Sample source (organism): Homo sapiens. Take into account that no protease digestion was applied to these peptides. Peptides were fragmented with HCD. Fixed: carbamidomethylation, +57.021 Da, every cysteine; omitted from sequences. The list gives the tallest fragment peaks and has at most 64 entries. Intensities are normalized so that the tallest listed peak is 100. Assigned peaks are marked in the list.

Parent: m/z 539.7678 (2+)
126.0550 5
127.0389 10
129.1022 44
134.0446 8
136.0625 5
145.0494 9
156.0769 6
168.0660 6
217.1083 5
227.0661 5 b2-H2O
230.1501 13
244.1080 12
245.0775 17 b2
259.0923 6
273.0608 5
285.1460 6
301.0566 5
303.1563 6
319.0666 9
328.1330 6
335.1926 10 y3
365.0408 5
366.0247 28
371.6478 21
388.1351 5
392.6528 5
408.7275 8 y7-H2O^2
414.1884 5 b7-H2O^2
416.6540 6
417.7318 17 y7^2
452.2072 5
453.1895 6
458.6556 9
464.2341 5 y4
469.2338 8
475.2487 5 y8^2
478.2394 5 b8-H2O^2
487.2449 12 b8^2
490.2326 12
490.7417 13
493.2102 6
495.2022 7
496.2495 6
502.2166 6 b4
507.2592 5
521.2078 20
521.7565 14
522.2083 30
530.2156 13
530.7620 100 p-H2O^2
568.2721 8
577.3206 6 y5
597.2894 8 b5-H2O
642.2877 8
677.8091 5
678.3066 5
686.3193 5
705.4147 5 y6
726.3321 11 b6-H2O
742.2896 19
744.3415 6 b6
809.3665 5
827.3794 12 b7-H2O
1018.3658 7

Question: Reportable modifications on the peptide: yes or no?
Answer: No, there is none to report.

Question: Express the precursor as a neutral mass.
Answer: The value is 1077.521 Da, the product of (m/z − 1.00728) and 2.

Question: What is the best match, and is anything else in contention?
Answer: EDEKLETKS
Reliability: very strong
Other possibilities: nothing close

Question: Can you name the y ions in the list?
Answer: y3, y4, y5, y6, y7 and y8.